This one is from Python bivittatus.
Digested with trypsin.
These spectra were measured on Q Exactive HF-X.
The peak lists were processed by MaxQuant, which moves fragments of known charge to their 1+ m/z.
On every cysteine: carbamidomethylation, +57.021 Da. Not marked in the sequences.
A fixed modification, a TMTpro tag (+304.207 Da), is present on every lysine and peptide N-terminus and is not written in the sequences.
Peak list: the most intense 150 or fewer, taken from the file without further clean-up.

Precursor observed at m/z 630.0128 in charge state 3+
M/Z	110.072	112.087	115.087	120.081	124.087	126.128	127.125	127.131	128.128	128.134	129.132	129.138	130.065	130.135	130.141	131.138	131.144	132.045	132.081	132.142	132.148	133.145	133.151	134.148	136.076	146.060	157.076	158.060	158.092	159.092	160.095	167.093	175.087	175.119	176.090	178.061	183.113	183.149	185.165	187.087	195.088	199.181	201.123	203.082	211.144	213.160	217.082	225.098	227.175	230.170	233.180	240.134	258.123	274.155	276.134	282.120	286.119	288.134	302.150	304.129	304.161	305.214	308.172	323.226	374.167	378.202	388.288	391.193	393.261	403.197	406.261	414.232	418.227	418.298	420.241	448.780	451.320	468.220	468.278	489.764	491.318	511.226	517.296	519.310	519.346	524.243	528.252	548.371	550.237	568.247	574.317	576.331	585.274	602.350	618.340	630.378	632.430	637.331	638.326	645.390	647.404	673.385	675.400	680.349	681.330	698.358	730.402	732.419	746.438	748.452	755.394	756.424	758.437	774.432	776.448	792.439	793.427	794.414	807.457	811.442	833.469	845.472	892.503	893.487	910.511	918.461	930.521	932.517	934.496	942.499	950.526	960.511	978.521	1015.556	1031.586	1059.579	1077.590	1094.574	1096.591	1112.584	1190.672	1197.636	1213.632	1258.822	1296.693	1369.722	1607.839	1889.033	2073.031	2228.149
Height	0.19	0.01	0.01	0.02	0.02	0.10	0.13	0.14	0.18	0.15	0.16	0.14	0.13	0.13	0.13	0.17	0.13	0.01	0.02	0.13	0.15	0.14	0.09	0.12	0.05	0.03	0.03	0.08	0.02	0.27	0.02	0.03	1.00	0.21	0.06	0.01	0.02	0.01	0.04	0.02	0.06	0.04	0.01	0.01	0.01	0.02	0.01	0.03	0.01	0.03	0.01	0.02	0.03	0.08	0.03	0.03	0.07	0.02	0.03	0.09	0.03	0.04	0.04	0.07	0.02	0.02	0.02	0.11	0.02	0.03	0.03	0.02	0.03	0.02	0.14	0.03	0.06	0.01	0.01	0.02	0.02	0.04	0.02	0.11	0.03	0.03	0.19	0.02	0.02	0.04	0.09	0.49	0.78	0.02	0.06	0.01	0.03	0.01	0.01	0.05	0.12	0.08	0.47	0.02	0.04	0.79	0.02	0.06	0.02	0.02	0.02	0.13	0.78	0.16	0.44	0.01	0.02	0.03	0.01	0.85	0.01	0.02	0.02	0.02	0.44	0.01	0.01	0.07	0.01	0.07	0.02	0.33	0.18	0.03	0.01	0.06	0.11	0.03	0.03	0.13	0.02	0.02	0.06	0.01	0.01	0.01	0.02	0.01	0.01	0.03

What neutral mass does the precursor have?
By the relation M = (m/z − 1.00728) × 3, M is 1887.017 Da.

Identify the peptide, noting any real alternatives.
{"DVGVTW(+15.99)VILGHSER": 0.90}

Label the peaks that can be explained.
110.07 imm. H
112.09 imm. R-NH3
126.13 reporter
127.13 reporter
127.13 reporter
128.13 reporter
128.13 reporter
129.13 reporter
129.14 reporter
130.14 reporter
130.14 reporter
131.14 reporter
131.14 reporter
132.14 reporter
132.15 reporter
133.15 reporter
133.15 reporter
134.15 reporter
158.09 y1-NH3
159.09 imm. W
160.10 imm. W isotope
167.09 GH-CO internal
175.12 y1
183.11 VT-H2O internal
185.17 VI-CO internal
195.09 GH internal
199.18 IL-CO internal
201.12 VT internal
213.16 VI internal
217.08 SE internal
225.10 HS internal
227.18 IL internal
274.16 W(+15.99)V-CO internal
276.13 TW(+15.99)-CO internal
282.12 GHS internal
286.12 TW(+15.99)-H2O internal
302.15 W(+15.99)V internal
304.13 TW(+15.99) internal
304.16 y2
305.21 cleaved tag
308.17 LGH internal
374.17 y3-NH3
391.19 y3
403.20 VTW(+15.99) internal
420.24 b1
491.32 a2
511.23 y4-NH3
519.31 b2
528.25 y4
568.25 y5-NH3
576.33 b3
585.27 y5
647.40 a4
675.40 b4
680.35 y6-H2O
681.33 y6-NH3
698.36 y6
748.45 a5
758.44 b5-H2O
776.45 b5
793.43 y7-H2O
794.41 y7-NH3
811.44 y7
892.50 y8-H2O
893.49 y8-NH3
910.51 y8
950.53 a6
960.51 b6-H2O
978.52 b6
1059.58 b7-H2O
1077.59 b7
1094.57 y9-H2O
1112.58 y9
1190.67 b8
1213.63 y10
1369.72 y12

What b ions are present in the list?
b1, b2, b3, b4, b5, b6, b7 and b8.

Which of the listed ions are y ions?
y1, y2, y3, y4, y5, y6, y7, y8, y9, y10 and y12.

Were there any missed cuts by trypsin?
None.

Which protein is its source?
Triosephosphate isomerase (TPI1, A0A9F2KUS9), residues 85 to 98.